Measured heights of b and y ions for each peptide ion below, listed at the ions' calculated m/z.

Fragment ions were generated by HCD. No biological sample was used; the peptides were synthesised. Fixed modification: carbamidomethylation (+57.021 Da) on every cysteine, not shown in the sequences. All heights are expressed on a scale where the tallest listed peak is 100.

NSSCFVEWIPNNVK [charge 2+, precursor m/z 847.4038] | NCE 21
147.113 (3) <y1>
202.082 (5) <b2>
246.181 (2) <y2>
289.114 (1) <b3>
360.224 (1) <y3>
449.145 (4) <b4>
474.267 (2) <y4>
571.320 (100) <y5>
596.213 (5) <b5>
684.404 (21) <y6>
695.282 (9) <b6>
703.350 (3) <y11^2>
746.866 (4) <y12^2>
824.324 (7) <b7>
870.483 (20) <y7>
999.526 (25) <y8>
1010.404 (11) <b8>
1098.594 (13) <y9>
1123.488 (24) <b9>
1245.663 (8) <y10>
1405.693 (4) <y11>
1492.725 (2) <y12>
1547.695 (1) <b13>

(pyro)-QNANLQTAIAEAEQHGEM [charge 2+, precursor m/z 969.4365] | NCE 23
297.119 (5) <b3>
411.162 (36) <b4>
473.181 (8) <y4>
524.246 (89) <b5>
601.240 (9) <y5>
652.305 (27) <b6>
730.282 (19) <y6>
753.353 (35) <b7>
764.359 (3) <y14^2>
801.320 (28) <y7>
821.380 (4) <y15^2>
824.390 (15) <b8>
856.899 (3) <y16^2>
930.362 (33) <y8>
937.474 (23) <b9>
1001.399 (100) <y9>
1008.511 (8) <b10>
1114.483 (47) <y10>
1185.521 (36) <y11>
1286.568 (50) <y12>
1414.627 (31) <y13>

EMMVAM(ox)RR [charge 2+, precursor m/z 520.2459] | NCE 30
175.119 (100) <y1>
261.090 (76) <b2>
390.204 (17) <y6^2>
392.131 (45) <b3>
455.725 (89) <y7^2>
648.361 (12) <y5>
779.401 (18) <y6>
865.373 (15) <b7>

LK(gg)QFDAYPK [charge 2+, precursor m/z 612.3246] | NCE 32
147.113 (14) <y1>
244.166 (100) <y2>
356.229 (11) <b2>
407.229 (12) <y3>
478.266 (16) <y4>
484.288 (10) <b3>
555.783 (22) <y8^2>
593.293 (8) <y5>
631.356 (2) <b4>
740.361 (21) <y6>
746.383 (4) <b5>
817.420 (7) <b6>
868.420 (50) <y7>
980.484 (8) <b7>
1110.558 (7) <y8>

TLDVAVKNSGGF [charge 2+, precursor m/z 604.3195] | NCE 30
166.086 (100) <y1>
215.139 (55) <b2>
223.108 (22) <y2>
330.166 (96) <b3>
429.234 (15) <b4>
481.204 (8) <y5>
500.271 (15) <b5>
521.780 (9) <b11^2>
599.340 (8) <b6>
609.299 (61) <y6>
708.367 (58) <y7>
779.405 (78) <y8>
878.473 (23) <y9>
993.500 (80) <y10>

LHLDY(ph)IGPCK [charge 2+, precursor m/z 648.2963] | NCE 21
147.113 (9) <y1>
251.150 (71) <b2>
364.234 (21) <b3>
404.196 (7) <y3>
461.218 (12) <y4>
479.261 (7) <b4>
574.302 (5) <y5>
591.754 (53) <y9^2>
722.291 (7) <b5>
817.331 (10) <y6>
835.375 (11) <b6>
892.396 (8) <b7>
1045.442 (100) <y8>
1149.480 (7) <b9>

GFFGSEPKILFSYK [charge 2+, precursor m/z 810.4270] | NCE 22
147.113 (20) <y1>
205.097 (8) <b2>
310.176 (17) <y2>
352.166 (10) <b3>
397.208 (26) <y3>
409.187 (5) <b4>
496.219 (4) <b5>
544.277 (19) <y4>
606.337 (4) <y10^2>
625.262 (19) <b6>
634.848 (35) <y11^2>
657.361 (12) <y5>
708.382 (100) <y12^2>
737.374 (3) <b13^2>
770.445 (8) <y6>
781.916 (4) <y13^2>
963.493 (9) <b9>
995.592 (77) <y8>
1076.578 (10) <b10>
1211.667 (10) <y10>
1223.646 (14) <b11>
1268.688 (21) <y11>
1310.678 (13) <b12>
1473.741 (9) <b13>

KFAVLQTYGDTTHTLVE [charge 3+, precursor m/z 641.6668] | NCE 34
148.060 (100) <y1>
247.129 (24) <y2>
344.213 (2) <b6^2>
347.208 (5) <b3>
394.737 (4) <b7^2>
446.276 (20) <b4>
559.360 (19) <b5>
598.320 (4) <y5>
687.419 (11) <b6>
699.367 (3) <y6>
731.870 (8) <b13^2>
782.394 (12) <b14^2>
788.466 (13) <b7>
800.415 (3) <y7>
824.415 (2) <y15^2>
838.936 (2) <b15^2>
888.470 (2) <b16^2>
972.463 (9) <y9>
1135.527 (3) <y10>
1236.574 (1) <y11>
1325.674 (2) <b12>

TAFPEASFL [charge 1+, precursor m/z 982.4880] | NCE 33
173.092 (28) <b2>
279.170 (30) <y2>
320.160 (28) <b3>
366.202 (4) <y3>
417.213 (10) <b4>
437.239 (5) <y4>
546.256 (9) <b5>
617.293 (11) <b6>
663.335 (100) <y6>
704.325 (5) <b7>
810.403 (18) <y7>

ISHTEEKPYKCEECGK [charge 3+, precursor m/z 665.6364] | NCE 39
147.113 (27) <y1>
204.134 (46) <y2>
338.182 (21) <b3>
364.165 (52) <y3>
493.208 (23) <y4>
568.273 (14) <b5>
585.750 (16) <y9^2>
622.250 (25) <y5>
649.797 (21) <y10^2>
714.318 (14) <y11^2>
782.281 (73) <y6>
829.363 (36) <y13^2>
910.376 (40) <y7>
1073.439 (19) <y8>
1170.492 (100) <y9>

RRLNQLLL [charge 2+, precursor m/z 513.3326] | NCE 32
132.102 (15) <y1>
245.186 (30) <y2>
270.672 (19) <b4^2>
313.210 (6) <b2>
334.701 (46) <b5^2>
391.243 (83) <b6^2>
426.294 (5) <b3>
447.785 (100) <b7^2>
540.336 (8) <b4>
668.395 (5) <b5>
781.479 (9) <b6>